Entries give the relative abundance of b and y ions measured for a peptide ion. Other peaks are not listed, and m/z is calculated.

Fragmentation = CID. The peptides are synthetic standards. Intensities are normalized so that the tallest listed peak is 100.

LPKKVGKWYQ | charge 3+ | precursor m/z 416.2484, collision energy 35
(147.076,3) [y1]
(170.123,1) [b3++]
(211.144,2) [b2]
(234.171,1) [b4++]
(283.705,1) [b5++]
(310.140,1) [y2]
(312.216,1) [b6++]
(312.661,1) [y4++]
(339.239,1) [b3]
(341.171,1) [y5++]
(376.263,1) [b7++]
(390.706,2) [y6++]
(454.753,2) [y7++]
(467.334,2) [b4]
(469.303,5) [b8++]
(496.219,1) [y3]
(518.801,9) [y8++]
(550.834,19) [b9++]
(566.402,1) [b5]
(567.327,100) [y9++]
(624.314,1) [y4]
(681.336,3) [y5]
(751.519,1) [b7]
(780.404,2) [y6]
(908.499,2) [y7]
(937.598,1) [b8]
(1036.594,1) [y8]
(1100.661,1) [b9]

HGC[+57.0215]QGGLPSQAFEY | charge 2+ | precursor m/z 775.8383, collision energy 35
(311.124,4) [y2]
(355.118,1) [b3]
(404.182,1) [b8++]
(458.192,6) [y3]
(483.177,3) [b4]
(529.229,4) [y4]
(540.198,1) [b5]
(547.246,6) [b11++]
(597.220,3) [b6]
(620.780,18) [b12++]
(657.288,5) [y5]
(685.301,100) [b13++]
(710.304,97) [b7]
(744.320,4) [y6]
(807.357,2) [b8]
(841.373,87) [y7]
(894.389,6) [b9]
(954.457,3) [y8]
(1011.478,1) [y9]
(1022.447,15) [b10]
(1068.500,3) [y10]
(1093.484,20) [b11]
(1196.558,1) [y11]
(1240.553,24) [b12]
(1356.589,1) [y12]
(1369.595,1) [b13]

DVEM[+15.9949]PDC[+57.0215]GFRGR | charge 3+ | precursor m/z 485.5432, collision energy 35
(175.119,1) [y1]
(194.624,1) [y3++]
(215.103,11) [b2]
(232.140,1) [y2]
(268.159,1) [y4++]
(296.669,1) [y5++]
(344.145,4) [b3]
(376.685,45) [y6++]
(388.242,1) [y3]
(434.198,4) [y7++]
(482.725,1) [y8++]
(491.181,2) [b4]
(535.310,1) [y4]
(556.242,21) [y9++]
(592.331,1) [y5]
(612.245,11) [b10++]
(620.763,100) [y10++]
(670.298,1) [y11++]
(703.260,1) [b6]
(752.362,2) [y6]
(863.291,1) [b7]
(867.389,1) [y7]
(920.312,1) [b8]
(1067.381,1) [b9]

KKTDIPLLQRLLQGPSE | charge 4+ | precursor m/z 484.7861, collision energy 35
(148.060,8) [y1]
(158.429,1) [b4+++]
(196.123,1) [b5+++]
(228.474,1) [b6+++]
(235.092,4) [y2]
(237.140,1) [b4++]
(257.197,1) [b2]
(266.169,1) [b7+++]
(293.682,10) [b5++]
(332.145,4) [y3]
(342.208,4) [b6++]
(346.550,1) [b9+++]
(358.245,1) [b3]
(389.167,12) [y4]
(398.584,11) [b10+++]
(398.750,11) [b7++]
(436.278,5) [b11+++]
(450.251,1) [y8++]
(455.292,7) [b8++]
(473.272,3) [b4]
(473.973,13) [b12+++]
(514.280,1) [y9++]
(517.225,64) [y5]
(519.321,2) [b9++]
(535.666,45) [b14+++]
(568.017,14) [b15+++]
(570.822,2) [y10++]
(586.356,12) [b5]
(597.028,45) [b16+++]
(597.372,100) [b10++]
(603.347,1) [y16+++]
(627.364,1) [y11++]
(630.309,1) [y6]
(653.914,8) [b11++]
(675.891,5) [y12++]
(683.409,1) [b6]
(710.456,14) [b12++]
(732.433,1) [y13++]
(743.393,1) [y7]
(774.485,26) [b13++]
(796.493,1) [b7]
(802.996,19) [b14++]
(840.470,1) [y15++]
(851.522,1) [b15++]
(899.495,1) [y8]
(909.577,1) [b8]
(1027.553,1) [y9]
(1037.635,1) [b9]
(1140.637,1) [y10]
(1193.736,1) [b10]